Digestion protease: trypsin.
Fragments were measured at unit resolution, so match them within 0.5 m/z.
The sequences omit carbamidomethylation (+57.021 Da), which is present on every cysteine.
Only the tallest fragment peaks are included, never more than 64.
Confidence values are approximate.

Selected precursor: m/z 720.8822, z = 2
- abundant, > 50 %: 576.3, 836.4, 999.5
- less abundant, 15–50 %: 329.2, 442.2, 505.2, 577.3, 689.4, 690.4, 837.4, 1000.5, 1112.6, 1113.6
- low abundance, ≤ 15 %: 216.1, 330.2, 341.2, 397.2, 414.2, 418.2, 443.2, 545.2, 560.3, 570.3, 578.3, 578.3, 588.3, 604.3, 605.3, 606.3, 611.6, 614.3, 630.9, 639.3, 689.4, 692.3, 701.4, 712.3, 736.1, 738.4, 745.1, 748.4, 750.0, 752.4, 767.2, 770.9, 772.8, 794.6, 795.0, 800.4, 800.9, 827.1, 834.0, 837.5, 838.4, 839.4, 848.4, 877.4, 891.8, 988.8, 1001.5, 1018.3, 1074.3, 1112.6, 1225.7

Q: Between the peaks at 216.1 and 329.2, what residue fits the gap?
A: Peak-to-peak difference 113.1; matches leucine or isoleucine (L/I), residue mass 113.1.

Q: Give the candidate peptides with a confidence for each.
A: TNLLYFIASWGR, 99%

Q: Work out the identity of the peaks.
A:
216.1,b2
329.2,b3
414.2,a4
418.2,y3
442.2,b4
443.2,b4 13C
505.2,y4
576.3,y5
588.3,b5-NH3
605.3,b5
689.4,y6
752.4,b6
836.4,y7
837.4,y7 13C
848.4,b7-NH3
999.5,y8
1000.5,y8 13C
1112.6,y9
1225.7,y10